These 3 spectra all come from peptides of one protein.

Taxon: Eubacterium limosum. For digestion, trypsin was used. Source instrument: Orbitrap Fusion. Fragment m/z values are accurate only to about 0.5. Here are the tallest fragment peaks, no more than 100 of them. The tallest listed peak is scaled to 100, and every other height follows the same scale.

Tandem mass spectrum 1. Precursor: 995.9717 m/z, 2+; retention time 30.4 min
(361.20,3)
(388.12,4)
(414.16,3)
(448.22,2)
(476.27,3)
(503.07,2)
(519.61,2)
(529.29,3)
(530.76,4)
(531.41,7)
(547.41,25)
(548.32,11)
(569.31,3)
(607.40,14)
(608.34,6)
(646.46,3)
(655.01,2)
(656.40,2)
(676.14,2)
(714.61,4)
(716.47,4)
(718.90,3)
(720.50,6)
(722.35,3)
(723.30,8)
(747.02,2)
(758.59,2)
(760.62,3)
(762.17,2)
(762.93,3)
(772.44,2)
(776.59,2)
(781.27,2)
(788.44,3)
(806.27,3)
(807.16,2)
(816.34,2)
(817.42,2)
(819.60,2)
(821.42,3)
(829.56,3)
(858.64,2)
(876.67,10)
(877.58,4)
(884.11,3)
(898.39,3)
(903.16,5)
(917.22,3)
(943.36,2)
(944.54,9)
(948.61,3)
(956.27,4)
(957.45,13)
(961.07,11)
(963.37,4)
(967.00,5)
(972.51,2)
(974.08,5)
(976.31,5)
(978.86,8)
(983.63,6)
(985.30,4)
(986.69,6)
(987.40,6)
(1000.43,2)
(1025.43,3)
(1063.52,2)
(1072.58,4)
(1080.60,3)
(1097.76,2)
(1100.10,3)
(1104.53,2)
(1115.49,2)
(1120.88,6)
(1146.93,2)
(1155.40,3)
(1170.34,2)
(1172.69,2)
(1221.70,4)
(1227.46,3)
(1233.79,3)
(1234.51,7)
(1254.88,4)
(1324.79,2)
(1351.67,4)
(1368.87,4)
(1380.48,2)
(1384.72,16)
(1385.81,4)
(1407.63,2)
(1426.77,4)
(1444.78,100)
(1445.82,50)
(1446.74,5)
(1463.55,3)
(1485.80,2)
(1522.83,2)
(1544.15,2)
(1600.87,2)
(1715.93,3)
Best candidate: ADFNVPLNEDGVITDDTR, 0.99
Peak identities: 607.40: y5, 720.50: y6, 819.60: y7, 876.67: y8, 1444.78: y13, 547.41: b5, 1115.49: b10, 1172.69: b11, 1384.72: b13, 1485.80: b14, 1600.87: b15, 1715.93: b16, 1426.77: y13-H2O, 529.29: b5-H2O, 983.63: b9-NH3, 548.32: b5 isotope, 608.34: y5 isotope, 877.58: y8 isotope, 1385.81: b13 isotope, 1445.82: y13 isotope

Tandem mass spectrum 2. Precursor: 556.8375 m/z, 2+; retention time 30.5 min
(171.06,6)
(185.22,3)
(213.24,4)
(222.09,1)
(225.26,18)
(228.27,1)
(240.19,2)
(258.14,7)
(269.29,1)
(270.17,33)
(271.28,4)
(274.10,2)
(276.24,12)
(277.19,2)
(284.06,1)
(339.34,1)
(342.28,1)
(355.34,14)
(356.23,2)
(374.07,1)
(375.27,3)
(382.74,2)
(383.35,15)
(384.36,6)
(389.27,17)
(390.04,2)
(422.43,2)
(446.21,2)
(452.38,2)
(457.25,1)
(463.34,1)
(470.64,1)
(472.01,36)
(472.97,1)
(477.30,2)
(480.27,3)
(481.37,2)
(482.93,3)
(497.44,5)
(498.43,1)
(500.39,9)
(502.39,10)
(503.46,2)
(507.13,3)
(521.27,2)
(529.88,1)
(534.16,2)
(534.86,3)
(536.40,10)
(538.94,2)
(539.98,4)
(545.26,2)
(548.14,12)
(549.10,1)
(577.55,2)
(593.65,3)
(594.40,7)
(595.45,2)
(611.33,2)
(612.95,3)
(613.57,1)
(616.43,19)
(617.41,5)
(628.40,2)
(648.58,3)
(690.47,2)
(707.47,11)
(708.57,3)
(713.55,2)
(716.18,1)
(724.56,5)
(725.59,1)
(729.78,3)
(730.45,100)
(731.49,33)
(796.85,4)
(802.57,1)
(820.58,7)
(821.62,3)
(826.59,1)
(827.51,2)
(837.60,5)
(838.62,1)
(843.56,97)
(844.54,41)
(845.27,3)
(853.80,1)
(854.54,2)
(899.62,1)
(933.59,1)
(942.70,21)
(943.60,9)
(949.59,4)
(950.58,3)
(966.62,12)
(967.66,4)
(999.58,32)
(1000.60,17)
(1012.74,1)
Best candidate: IGVINNLLEK, 0.99
Peak identities: 276.24: y2, 389.27: y3, 502.39: y4, 616.43: y5, 730.45: y6, 843.56: y7, 942.70: y8, 472.01: y8++, 999.58: y9, 500.39: y9++, 171.06: b2, 270.17: b3, 383.35: b4, 497.44: b5, 611.33: b6, 724.56: b7, 837.60: b8, 966.62: b9, 258.14: y2-H2O, 480.27: b5-NH3, 594.40: b6-NH3, 707.47: b7-NH3, 820.58: b8-NH3, 949.59: b9-NH3, 355.34: a4, 548.14: precursor-H2O++, 498.43: b5 isotope, 503.46: y4 isotope, 595.45: b6-NH3 isotope, 617.41: y5 isotope, 708.57: b7-NH3 isotope, 725.59: b7 isotope, 731.49: y6 isotope, 821.62: b8-NH3 isotope, 838.62: b8 isotope, 844.54: y7 isotope, 943.60: y8 isotope, 967.66: b9 isotope, 1000.60: y9 isotope

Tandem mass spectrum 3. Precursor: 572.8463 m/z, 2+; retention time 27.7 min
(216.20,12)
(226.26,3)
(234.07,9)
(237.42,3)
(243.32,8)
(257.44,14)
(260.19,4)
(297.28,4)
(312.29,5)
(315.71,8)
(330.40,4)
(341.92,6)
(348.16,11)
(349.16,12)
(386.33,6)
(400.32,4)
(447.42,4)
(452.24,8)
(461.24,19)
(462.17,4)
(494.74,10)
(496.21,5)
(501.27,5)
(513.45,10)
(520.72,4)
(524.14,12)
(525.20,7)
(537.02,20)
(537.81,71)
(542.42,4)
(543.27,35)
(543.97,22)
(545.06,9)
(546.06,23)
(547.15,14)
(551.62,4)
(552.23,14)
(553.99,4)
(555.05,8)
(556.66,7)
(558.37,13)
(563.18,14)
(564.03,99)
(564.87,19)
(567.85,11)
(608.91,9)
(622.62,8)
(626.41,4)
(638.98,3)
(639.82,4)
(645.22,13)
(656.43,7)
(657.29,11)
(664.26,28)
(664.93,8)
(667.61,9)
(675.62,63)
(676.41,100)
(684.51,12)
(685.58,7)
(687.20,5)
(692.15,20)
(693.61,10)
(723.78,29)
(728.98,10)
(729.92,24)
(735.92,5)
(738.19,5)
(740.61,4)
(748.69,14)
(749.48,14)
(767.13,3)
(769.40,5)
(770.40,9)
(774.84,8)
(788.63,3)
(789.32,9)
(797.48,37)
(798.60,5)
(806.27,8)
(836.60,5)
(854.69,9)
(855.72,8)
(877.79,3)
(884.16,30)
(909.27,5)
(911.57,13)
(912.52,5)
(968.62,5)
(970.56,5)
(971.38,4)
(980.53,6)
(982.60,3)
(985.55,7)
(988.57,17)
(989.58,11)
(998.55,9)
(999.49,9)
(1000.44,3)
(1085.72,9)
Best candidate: RPFVAILGGSK, 0.99
Peak identities: 234.07: y2, 348.16: y4, 461.24: y5, 988.57: y10, 494.74: y10++, 684.51: b6, 797.48: b7, 911.57: b9, 998.55: b10, 836.60: b8-H2O, 980.53: b10-H2O, 656.43: a6, 564.03: precursor-H2O++, 462.17: y5 isotope, 685.58: b6 isotope, 798.60: b7 isotope, 912.52: b9 isotope, 989.58: y10 isotope

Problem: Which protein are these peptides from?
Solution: Phosphoglycerate kinase (pgk, A0ABT5URA6).

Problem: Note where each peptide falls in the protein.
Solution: ADFNVPLNEDGVITDDTR (19-36), RPFVAILGGSK (189-199), IGVINNLLEK (204-213).

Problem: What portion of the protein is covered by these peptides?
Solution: 39 of 395 amino acid residues (10%).